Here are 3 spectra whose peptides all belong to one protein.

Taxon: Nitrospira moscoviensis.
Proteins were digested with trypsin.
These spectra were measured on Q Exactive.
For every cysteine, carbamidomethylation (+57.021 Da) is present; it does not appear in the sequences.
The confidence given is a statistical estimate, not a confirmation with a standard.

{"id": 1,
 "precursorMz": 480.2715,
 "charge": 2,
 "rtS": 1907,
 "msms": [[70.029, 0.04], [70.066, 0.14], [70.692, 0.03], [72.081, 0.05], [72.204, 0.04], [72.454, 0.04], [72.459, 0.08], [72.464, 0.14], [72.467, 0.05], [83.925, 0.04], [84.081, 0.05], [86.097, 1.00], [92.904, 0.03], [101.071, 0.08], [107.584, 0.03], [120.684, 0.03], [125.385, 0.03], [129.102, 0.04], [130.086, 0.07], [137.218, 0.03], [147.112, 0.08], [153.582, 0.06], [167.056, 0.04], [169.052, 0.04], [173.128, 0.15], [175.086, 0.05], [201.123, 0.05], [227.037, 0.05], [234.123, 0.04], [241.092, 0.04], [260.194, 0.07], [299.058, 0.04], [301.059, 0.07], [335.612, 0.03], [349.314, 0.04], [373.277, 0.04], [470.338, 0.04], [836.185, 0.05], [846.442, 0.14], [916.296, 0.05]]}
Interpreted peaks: 84.08 -> imm K-NH3, 86.10 -> imm L/I, 101.07 -> imm Q, 129.10 -> y1-H2O, 130.09 -> y1-NH3, 147.11 -> y1, 173.13 -> a2, 201.12 -> b2, 260.19 -> y2, 373.28 -> y3, 846.44 -> y7
Rank 1: LSQEELIK - confident

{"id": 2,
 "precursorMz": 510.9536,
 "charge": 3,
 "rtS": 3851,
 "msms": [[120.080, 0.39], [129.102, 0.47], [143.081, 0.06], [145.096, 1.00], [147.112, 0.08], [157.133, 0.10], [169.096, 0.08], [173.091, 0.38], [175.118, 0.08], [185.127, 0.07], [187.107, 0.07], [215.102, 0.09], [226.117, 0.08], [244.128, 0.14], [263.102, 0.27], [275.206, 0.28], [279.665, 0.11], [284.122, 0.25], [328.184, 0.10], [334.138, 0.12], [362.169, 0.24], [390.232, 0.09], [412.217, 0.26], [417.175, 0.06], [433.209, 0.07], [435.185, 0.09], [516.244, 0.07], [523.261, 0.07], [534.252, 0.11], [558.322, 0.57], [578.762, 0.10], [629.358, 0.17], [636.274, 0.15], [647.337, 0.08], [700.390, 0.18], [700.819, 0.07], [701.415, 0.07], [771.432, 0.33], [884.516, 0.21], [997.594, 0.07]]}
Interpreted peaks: 120.08 -> imm F, 129.10 -> y1-H2O, 143.08 -> int(AA), 145.10 -> a2, 147.11 -> y1, 157.13 -> int(LA-CO), 169.10 -> int(AP), 173.09 -> b2, 185.13 -> int(LA), 187.11 -> y3-NH3²⁺, 215.10 -> int(DV), 244.13 -> int(DK), 263.10 -> int(FD), 275.21 -> y2, 279.67 -> y5²⁺, 284.12 -> int(PAD), 328.18 -> int(DVI), 334.14 -> int(AFD), 362.17 -> int(FDV), 390.23 -> y3, 412.22 -> int(PADK), 417.18 -> b4-H2O, 433.21 -> int(AFDV), 435.19 -> b4, 516.24 -> b5-H2O, 534.25 -> b5, 558.32 -> y5, 629.36 -> y6, 647.34 -> b6, 700.39 -> y7, 771.43 -> y8, 884.52 -> y9, 997.59 -> y10
Rank 1: TAFDVILAAAPADKK - confident

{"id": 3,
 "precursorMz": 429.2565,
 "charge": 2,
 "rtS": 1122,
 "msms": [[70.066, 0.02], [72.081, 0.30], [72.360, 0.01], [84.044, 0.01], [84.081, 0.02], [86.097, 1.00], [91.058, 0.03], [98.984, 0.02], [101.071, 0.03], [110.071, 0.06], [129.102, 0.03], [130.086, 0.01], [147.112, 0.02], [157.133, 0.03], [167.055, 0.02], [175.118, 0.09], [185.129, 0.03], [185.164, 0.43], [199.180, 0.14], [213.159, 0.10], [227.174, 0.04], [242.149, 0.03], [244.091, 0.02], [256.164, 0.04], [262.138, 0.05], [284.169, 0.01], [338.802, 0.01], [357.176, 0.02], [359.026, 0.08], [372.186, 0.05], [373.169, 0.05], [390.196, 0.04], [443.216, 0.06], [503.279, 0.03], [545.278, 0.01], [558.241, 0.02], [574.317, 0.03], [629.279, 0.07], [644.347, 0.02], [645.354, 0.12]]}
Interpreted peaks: 72.08 -> imm V, 84.04 -> imm Q-NH3, 84.08 -> imm K-NH3, 86.10 -> imm L/I, 101.07 -> imm Q, 129.10 -> y1-H2O, 130.09 -> y1-NH3, 147.11 -> y1, 157.13 -> int(IA-CO), 185.13 -> int(IA), 185.16 -> a2, 213.16 -> b2, 242.15 -> int(IQ), 244.09 -> int(QD), 256.16 -> int(IAA), 262.14 -> y2, 357.18 -> int(IQD), 372.19 -> y3-H2O, 373.17 -> y3-NH3, 390.20 -> y3, 503.28 -> y4, 574.32 -> y5, 645.35 -> y6
Rank 1: VIAAIQDK - confident

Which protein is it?
Multifunctional fusion protein (rplJL, A0A0K2G9H7).

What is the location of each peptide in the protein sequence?
VIAAIQDK (165-172), LSQEELIK (186-193), TAFDVILAAAPADKK (243-257).

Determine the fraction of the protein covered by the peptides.
31/312 residues (10%).